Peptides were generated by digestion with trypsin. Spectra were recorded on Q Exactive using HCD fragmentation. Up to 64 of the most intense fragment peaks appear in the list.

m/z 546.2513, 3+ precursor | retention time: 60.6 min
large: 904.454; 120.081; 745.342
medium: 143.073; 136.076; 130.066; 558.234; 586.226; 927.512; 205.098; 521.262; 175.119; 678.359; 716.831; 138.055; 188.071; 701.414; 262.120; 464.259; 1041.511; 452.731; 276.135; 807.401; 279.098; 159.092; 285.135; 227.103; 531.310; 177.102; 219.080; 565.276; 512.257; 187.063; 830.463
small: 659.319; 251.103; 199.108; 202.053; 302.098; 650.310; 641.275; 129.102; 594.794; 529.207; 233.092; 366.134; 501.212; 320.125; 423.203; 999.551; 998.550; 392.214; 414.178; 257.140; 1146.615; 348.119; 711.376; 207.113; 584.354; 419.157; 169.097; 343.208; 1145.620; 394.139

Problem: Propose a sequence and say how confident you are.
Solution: FGDEFHPELQFDR - 0.99

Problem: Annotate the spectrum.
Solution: 120.08 = immonium F, 175.12 = y(1), 177.10 = a(2), 199.11 = int(PE-CO), 205.10 = b(2), 227.10 = int(PE), 257.14 = int(FH-CO), 276.14 = int(QF), 285.14 = int(FH), 302.10 = int(GDE), 320.13 = b(3), 414.18 = int(EFH), 452.73 = y(7)^2, 512.26 = y(8)-H2O^2, 521.26 = y(8)^2, 529.21 = int(DEFH), 565.28 = y(4), 594.79 = y(9)^2, 650.31 = y(10)-H2O^2, 659.32 = y(10)^2, 678.36 = y(5), 716.83 = y(11)^2, 745.34 = y(12)^2, 807.40 = y(6), 904.45 = y(7), 1041.51 = y(8)

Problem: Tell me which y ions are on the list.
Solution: y1, y4, y5, y6, y7, y8, y9, y10, y11 and y12.

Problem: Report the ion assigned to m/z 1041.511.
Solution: The identity of the m/z 1041.511 peak is y(8): the last 8 residues (HPELQFDR), charge 1+.

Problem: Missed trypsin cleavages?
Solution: Missed sites: 0.